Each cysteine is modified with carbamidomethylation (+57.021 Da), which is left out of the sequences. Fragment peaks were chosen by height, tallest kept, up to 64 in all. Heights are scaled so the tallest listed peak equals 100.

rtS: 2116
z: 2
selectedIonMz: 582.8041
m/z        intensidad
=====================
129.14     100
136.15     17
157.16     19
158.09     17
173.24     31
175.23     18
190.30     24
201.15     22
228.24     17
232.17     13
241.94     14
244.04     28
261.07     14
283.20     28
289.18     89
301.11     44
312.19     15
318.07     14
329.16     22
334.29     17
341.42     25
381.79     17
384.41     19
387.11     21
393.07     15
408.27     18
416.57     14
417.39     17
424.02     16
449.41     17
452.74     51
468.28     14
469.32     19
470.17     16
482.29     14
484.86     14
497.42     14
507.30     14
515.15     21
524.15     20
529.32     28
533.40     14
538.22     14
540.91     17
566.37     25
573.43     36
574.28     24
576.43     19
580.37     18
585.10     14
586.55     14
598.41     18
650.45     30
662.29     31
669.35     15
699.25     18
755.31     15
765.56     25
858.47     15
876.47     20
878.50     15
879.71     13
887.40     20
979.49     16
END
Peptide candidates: {"KGTLDFVDNR": "very strong, 99%"}
Formula: C50H81N15O17
Error: +0.1 ppm
Share of listed intensity explained: 24%
Backbone bonds with an ion: 7 of 9
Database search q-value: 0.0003
Observed mass: 1163.594 Da
Stretches of unproven order: K1-G2, V7-D8
Fragment assignments: 175.23 is y1; 289.18 is y2; 650.45 is y5; 765.56 is y6; 878.50 is y7; 979.49 is y8; 515.15 is b5; 662.29 is b6; 876.47 is b8; 157.16 is y1-H2O; 858.47 is b8-H2O; 573.43 is parent-H2O++

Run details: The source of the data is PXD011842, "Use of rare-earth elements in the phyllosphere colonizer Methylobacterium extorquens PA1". Source organism: Methylorubrum extorquens PA1. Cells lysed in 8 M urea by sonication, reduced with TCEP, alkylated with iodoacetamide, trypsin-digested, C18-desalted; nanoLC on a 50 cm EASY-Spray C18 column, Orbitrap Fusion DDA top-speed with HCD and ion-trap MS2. Experimental condition: strain: PA1; material: bacterial cells. Proteins were digested with trypsin. Instrument: Orbitrap Fusion; fragmentation: HCD. Low-resolution MS/MS; allow 0.5 m/z on fragment masses.